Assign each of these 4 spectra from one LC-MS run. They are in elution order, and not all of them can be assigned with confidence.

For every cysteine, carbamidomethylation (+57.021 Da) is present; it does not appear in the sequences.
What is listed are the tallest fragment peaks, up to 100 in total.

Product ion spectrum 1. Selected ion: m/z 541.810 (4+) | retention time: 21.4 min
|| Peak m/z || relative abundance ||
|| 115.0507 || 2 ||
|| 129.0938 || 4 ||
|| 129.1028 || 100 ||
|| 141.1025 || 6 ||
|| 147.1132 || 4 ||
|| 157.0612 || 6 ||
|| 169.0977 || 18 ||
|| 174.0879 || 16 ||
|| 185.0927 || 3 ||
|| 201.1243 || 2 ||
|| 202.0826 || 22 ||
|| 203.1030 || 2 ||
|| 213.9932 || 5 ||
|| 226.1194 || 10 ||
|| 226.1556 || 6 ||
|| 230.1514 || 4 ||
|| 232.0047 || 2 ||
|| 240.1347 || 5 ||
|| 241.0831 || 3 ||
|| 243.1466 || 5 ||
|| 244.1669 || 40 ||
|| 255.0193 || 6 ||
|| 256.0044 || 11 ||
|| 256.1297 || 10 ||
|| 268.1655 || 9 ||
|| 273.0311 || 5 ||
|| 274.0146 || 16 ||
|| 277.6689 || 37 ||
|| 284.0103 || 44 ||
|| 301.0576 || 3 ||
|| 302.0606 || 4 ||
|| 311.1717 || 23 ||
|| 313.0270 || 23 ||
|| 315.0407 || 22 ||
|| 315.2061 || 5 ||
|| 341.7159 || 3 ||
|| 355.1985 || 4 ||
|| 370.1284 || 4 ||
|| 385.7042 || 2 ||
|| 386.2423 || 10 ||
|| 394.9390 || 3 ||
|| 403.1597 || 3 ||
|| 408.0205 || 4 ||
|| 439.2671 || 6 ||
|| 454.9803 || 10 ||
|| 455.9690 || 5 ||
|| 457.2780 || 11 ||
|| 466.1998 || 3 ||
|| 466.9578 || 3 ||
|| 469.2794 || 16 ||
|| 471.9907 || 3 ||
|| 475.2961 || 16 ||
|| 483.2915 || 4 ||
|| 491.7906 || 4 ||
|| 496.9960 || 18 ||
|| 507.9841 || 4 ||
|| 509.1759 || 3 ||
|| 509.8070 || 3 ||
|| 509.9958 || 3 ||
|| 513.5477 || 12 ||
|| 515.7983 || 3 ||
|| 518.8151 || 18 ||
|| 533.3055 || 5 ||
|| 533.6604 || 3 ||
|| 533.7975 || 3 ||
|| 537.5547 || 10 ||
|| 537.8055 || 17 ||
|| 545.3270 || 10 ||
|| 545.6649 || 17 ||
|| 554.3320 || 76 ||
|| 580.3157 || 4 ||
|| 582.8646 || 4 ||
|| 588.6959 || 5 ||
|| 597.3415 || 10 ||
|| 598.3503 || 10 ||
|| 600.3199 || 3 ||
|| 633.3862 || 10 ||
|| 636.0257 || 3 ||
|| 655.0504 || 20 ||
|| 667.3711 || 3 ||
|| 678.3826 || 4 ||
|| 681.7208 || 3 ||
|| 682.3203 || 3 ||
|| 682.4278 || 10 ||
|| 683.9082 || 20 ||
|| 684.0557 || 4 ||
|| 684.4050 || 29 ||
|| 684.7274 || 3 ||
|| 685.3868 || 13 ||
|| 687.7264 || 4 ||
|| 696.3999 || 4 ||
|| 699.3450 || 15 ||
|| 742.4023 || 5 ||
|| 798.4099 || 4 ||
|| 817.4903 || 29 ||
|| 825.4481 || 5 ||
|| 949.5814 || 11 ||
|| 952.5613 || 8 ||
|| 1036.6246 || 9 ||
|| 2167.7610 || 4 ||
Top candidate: NSSNKPAVTTKSPAVKPAAAPK [very strong]
Elemental formula: C94H162N28O30
Taxon: Homo sapiens
Assignments: {"147.1132": "y1 +K", "244.1669": "y2 +P", "315.2061": "y3 +A", "386.2423": "y4 +A", "457.2780": "y5 +A", "554.3320": "y6 +P", "277.6689": "y6++", "682.4278": "y7 +K", "341.7159": "y7++", "949.5814": "y10 +PAV", "475.2961": "y10++", "1036.6246": "y11 +S", "518.8151": "y11++", "582.8646": "y12++ +K", "633.3862": "y13++ +T", "683.9082": "y14++ +T", "817.4903": "y17++ +PAV", "545.3270": "y17+++", "655.0504": "y20+++ +SNK", "684.0557": "y21+++ +S", "202.0826": "b2 +NS", "403.1597": "b4 +SN", "699.3450": "b7 +KPA", "798.4099": "b8 +V", "129.1028": "y1-H2O", "226.1556": "y2-H2O", "509.8070": "y11-H2O++", "682.3203": "b7-NH3", "174.0879": "a2", "537.5547": "parent-NH3++++", "240.1347": "PAA internal", "256.1297": "SPA internal", "268.1655": "PAV internal", "311.1717": "PAAA internal", "355.1985": "SPAV internal", "537.8055": "parent-NH3++++ isotope", "545.6649": "y17+++ isotope", "684.4050": "y14++ isotope"}

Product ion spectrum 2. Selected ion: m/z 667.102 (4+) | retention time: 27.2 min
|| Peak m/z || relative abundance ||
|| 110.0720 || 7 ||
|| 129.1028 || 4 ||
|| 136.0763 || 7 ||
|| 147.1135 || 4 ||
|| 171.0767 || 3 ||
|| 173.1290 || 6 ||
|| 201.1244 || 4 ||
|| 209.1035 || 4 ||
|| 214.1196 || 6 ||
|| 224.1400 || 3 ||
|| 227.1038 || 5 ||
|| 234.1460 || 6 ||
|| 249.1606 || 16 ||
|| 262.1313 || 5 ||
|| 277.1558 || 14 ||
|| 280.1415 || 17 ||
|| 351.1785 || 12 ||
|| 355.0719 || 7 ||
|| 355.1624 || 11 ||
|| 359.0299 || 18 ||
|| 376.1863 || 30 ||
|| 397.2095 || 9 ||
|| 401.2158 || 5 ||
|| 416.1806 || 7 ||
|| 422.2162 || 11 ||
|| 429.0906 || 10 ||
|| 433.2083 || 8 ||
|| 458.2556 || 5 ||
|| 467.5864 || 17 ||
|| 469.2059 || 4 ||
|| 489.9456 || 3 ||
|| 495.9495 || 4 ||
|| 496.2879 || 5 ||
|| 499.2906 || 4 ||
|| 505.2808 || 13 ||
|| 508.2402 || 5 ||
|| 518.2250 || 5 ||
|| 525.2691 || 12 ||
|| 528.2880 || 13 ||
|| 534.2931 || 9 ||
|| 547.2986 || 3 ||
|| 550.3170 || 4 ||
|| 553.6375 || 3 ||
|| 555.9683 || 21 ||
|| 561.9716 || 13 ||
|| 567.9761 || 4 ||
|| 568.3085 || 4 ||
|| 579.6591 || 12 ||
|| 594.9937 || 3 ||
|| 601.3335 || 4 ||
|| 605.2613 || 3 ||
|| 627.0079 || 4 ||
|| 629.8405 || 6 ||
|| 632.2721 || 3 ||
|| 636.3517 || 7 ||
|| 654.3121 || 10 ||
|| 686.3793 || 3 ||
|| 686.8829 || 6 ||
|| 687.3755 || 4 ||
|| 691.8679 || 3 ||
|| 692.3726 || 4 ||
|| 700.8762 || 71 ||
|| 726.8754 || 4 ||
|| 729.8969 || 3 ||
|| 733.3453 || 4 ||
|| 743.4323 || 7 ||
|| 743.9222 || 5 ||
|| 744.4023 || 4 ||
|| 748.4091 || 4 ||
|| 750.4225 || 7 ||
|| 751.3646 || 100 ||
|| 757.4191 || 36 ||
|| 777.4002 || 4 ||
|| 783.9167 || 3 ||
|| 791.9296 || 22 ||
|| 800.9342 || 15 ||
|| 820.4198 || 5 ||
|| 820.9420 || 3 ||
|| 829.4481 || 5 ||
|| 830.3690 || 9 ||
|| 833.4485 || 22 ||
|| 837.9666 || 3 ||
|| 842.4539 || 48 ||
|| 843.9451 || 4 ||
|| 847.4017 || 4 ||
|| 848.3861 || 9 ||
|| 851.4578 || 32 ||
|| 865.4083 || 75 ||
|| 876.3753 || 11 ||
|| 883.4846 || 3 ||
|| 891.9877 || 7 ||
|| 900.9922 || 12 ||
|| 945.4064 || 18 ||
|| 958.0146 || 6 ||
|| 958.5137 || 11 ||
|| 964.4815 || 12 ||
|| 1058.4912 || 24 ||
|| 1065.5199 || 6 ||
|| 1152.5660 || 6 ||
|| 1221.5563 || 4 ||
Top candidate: AAHAAKTVKHGAGAEISTVNPEQYSK [very strong]
Elemental formula: C115H185N35O38
Assignments: {"147.1135": "y1 +K", "234.1460": "y2 +S", "397.2095": "y3 +Y", "525.2691": "y4 +Q", "654.3121": "y5 +E", "751.3646": "y6 +P", "376.1863": "y6++", "865.4083": "y7 +N", "433.2083": "y7++", "964.4815": "y8 +V", "1065.5199": "y9 +T", "1152.5660": "y10 +S", "280.1415": "b3 +AAH", "351.1785": "b4 +A", "422.2162": "b5 +A", "550.3170": "b6 +K", "750.4225": "b8 +TV", "636.3517": "b14++", "700.8762": "b15++ +E", "467.5864": "b15+++", "757.4191": "b16++ +I", "505.2808": "b16+++", "800.9342": "b17++ +S", "534.2931": "b17+++", "851.4578": "b18++ +T", "567.9761": "b18+++", "900.9922": "b19++ +V", "958.0146": "b20++ +N", "129.1028": "y1-H2O", "508.2402": "y4-NH3", "847.4017": "y7-H2O", "848.3861": "y7-NH3", "262.1313": "b3-H2O", "499.2906": "b10-H2O++", "528.2880": "b11-NH3++", "691.8679": "b15-H2O++", "748.4091": "b16-H2O++", "791.9296": "b17-H2O++", "842.4539": "b18-H2O++", "891.9877": "b19-H2O++", "173.1290": "TV-CO internal", "201.1244": "TV internal", "209.1035": "AH internal", "214.1196": "VN internal", "227.1038": "PE internal", "355.1624": "PEQ internal", "469.2059": "NPEQ internal", "518.2250": "PEQY internal", "605.2613": "PEQYS internal", "110.0720": "imm H", "136.0763": "imm Y", "568.3085": "b18+++ isotope", "692.3726": "b15-H2O++ isotope", "958.5137": "b20++ isotope"}

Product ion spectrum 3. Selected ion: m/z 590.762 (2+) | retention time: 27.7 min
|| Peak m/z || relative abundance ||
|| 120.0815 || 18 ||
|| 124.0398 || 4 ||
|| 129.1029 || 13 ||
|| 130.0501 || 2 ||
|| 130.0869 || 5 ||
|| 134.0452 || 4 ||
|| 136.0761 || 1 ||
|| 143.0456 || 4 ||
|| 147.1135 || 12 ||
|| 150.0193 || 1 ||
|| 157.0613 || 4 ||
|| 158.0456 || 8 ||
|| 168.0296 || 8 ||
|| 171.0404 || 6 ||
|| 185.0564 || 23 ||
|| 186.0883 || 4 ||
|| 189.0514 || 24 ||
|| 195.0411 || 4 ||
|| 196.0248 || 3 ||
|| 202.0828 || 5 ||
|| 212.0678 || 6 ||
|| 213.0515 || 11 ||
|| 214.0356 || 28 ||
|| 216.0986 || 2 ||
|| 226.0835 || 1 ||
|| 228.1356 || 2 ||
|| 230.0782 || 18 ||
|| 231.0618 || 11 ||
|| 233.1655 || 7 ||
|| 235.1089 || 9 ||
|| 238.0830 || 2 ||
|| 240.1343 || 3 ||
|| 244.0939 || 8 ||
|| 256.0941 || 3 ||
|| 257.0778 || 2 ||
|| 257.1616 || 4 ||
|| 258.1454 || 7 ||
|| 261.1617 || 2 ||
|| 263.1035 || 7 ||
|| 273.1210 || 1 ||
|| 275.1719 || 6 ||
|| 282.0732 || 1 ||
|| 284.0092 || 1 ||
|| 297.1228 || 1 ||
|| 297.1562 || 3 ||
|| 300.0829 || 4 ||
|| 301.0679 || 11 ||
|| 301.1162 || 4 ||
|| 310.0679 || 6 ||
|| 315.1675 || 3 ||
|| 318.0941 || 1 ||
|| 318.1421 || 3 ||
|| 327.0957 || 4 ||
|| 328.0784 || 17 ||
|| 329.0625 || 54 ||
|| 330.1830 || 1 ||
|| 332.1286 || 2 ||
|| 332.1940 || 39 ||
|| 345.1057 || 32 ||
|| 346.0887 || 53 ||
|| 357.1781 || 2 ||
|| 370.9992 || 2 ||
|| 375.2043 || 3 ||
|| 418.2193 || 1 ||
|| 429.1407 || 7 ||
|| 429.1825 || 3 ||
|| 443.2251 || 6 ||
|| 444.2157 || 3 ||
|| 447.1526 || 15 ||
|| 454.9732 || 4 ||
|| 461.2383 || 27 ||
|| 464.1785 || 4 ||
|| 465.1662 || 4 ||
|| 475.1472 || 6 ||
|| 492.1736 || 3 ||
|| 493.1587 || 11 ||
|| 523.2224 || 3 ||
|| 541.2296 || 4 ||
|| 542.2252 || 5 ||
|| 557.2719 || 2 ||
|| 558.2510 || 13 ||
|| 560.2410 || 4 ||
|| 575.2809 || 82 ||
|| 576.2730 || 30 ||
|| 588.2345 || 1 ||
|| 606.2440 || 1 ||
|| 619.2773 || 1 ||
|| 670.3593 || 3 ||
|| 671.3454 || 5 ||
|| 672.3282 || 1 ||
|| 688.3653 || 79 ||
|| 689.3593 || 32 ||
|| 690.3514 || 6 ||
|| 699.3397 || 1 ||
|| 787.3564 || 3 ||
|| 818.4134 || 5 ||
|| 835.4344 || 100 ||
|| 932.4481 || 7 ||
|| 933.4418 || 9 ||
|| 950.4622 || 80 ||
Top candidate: DN(deam)DFLNEGQK [weak]; DN(deam)DFINEGQK [weak]
The I/L forms fit the peaks equally well.
Assignments for the first candidate: {"147.1135": "y1 +K", "275.1719": "y2 +Q", "332.1940": "y3 +G", "461.2383": "y4 +E", "575.2809": "y5 +N", "688.3653": "y6 +L", "835.4344": "y7 +F", "418.2193": "y7++", "950.4622": "y8 +D", "231.0618": "b2 +DN(deam)", "346.0887": "b3 +D", "493.1587": "b4 +F", "606.2440": "b5 +L", "129.1029": "y1-H2O", "130.0869": "y1-NH3", "257.1616": "y2-H2O", "258.1454": "y2-NH3", "315.1675": "y3-NH3", "443.2251": "y4-H2O", "444.2157": "y4-NH3", "557.2719": "y5-H2O", "558.2510": "y5-NH3", "670.3593": "y6-H2O", "671.3454": "y6-NH3", "818.4134": "y7-NH3", "932.4481": "y8-H2O", "933.4418": "y8-NH3", "213.0515": "b2-H2O", "214.0356": "b2-NH3", "328.0784": "b3-H2O", "329.0625": "b3-NH3", "475.1472": "b4-H2O", "588.2345": "b5-H2O", "318.0941": "a3", "465.1662": "a4", "186.0883": "GQ internal", "216.0986": "NE-CO internal", "226.0835": "NE-H2O internal", "228.1356": "LN internal", "233.1655": "FL-CO internal", "235.1089": "DF-CO internal", "244.0939": "NE internal", "261.1617": "FL internal", "263.1035": "DF internal", "301.1162": "NEG internal", "357.1781": "LNE internal", "375.2043": "FLN internal", "120.0815": "imm F"}

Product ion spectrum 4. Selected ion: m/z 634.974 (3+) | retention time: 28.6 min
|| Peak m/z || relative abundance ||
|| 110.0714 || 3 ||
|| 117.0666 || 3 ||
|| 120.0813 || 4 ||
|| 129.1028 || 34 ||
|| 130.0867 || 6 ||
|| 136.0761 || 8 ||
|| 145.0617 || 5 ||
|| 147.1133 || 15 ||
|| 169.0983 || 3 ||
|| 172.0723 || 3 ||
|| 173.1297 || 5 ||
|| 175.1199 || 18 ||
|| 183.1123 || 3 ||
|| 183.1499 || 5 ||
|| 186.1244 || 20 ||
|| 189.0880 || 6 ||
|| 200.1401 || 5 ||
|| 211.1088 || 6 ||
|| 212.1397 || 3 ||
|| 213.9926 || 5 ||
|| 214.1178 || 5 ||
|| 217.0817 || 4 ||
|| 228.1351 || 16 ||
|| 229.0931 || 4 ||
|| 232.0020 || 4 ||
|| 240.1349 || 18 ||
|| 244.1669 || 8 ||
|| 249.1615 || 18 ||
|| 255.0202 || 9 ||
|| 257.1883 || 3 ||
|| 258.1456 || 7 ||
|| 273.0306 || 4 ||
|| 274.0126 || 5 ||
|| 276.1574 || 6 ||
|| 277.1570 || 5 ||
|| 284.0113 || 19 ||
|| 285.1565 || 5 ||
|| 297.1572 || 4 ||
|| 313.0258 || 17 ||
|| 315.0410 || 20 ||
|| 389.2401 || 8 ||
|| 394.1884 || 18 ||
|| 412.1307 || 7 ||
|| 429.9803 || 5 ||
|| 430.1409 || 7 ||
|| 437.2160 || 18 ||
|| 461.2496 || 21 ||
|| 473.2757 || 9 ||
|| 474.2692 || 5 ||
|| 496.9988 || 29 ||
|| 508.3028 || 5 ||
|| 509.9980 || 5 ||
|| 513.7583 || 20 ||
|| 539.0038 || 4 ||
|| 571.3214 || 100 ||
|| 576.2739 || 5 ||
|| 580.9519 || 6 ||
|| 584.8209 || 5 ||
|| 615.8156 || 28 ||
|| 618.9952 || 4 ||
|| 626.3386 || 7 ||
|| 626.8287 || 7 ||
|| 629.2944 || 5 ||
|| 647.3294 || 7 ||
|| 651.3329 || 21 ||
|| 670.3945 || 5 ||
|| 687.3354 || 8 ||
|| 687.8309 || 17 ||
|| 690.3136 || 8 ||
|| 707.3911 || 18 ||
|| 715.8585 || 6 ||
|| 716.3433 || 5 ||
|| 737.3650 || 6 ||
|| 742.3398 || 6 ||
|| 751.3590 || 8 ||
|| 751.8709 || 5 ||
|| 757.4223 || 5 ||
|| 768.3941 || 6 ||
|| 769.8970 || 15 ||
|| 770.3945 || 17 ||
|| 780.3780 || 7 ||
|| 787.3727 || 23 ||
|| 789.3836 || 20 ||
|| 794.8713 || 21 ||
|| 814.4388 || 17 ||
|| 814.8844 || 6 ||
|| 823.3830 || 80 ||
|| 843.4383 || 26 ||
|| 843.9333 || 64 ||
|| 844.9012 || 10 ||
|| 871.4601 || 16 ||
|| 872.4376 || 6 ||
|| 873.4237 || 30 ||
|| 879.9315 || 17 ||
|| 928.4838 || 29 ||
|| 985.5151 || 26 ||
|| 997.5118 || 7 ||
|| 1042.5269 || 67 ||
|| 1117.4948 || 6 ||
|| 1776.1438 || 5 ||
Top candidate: GSLGSQGAKDEPEEELQ(deam)K [very strong]
Elemental formula: C78H127N21O34
Taxon: Homo sapiens
Assignments: {"147.1133": "y1 +K", "276.1574": "y2 +Q(deam)", "389.2401": "y3 +L", "647.3294": "y5 +EE", "873.4237": "y7 +PE", "437.2160": "y7++", "1117.4948": "y9 +DE", "687.3354": "y12++ +GAK", "751.3590": "y13++ +Q", "794.8713": "y14++ +S", "823.3830": "y15++ +G", "879.9315": "y16++ +L", "145.0617": "b2 +GS", "258.1456": "b3 +L", "129.1028": "y1-H2O", "130.0867": "y1-NH3", "240.1349": "b3-H2O", "297.1572": "b4-H2O", "768.3941": "b9-H2O", "117.0666": "a2", "629.2944": "parent-NH3+++"}

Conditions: Organism(s): Homo sapiens. The protease used was trypsin. Fragment ions were generated by HCD.